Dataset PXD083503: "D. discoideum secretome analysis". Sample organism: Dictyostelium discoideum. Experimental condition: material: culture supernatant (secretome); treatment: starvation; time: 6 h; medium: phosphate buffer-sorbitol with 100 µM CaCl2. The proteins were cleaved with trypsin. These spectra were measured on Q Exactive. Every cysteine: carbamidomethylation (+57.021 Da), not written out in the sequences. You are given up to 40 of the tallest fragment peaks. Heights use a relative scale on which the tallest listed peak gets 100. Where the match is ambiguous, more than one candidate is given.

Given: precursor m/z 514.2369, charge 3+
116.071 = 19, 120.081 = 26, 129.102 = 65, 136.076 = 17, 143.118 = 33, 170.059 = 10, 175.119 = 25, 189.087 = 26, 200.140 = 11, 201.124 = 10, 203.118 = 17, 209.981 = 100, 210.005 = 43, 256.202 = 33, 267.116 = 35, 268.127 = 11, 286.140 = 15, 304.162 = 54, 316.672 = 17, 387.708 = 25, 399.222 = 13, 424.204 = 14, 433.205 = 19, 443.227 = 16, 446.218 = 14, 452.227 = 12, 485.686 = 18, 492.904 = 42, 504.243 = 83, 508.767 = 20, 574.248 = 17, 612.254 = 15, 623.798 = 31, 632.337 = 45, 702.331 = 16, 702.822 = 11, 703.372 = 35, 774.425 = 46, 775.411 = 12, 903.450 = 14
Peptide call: M(ox)FDDLEAAKAEER
Conf.: 99%
Modifications: oxidation on M1; Chemical formula: C64H101N17O25S; Precursor mass error: +0.9 ppm; Explained intensity: 49%; Backbone bonds with an ion: 10 of 12; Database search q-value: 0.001; Residues whose order the peaks leave open: M1-F2
Labelled peaks: 175.119 is y1; 304.162 is y2; 433.205 is y3; 504.243 is y4; 632.337 is y5; 316.672 is y5 2+; 703.372 is y6; 387.708 is y7 2+; 903.450 is y8; 452.227 is y8 2+; 508.767 is y9 2+; 623.798 is y11 2+; 443.227 is y8-H2O 2+; 574.248 is b5-CH4SO; 267.116 is a2; 492.904 is p-CH4SO 3+; 200.140 is int AK; 120.081 is F immonium